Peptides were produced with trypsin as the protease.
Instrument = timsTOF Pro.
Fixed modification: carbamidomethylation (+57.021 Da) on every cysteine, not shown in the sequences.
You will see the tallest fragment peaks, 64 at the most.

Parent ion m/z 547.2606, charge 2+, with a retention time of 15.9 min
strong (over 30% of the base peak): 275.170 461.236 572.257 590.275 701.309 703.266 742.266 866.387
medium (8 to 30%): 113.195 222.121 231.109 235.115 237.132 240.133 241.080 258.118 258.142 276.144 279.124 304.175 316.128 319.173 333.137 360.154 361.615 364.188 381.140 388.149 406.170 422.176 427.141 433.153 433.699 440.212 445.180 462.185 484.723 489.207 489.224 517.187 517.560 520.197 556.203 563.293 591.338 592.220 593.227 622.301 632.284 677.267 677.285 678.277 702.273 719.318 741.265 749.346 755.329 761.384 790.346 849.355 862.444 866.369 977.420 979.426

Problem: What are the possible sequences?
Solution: VQFEEADQK
How sure: 0.99

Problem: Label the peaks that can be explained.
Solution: 258.14 (y2-NH3), 275.17 (y2), 433.70 (y7++), 461.24 (y4), 489.21 (y8-NH3++), 572.26 (y5-H2O), 590.28 (y5), 701.31 (y6-H2O), 719.32 (y6), 849.36 (y7-NH3), 866.39 (y7), 977.42 (y8-NH3)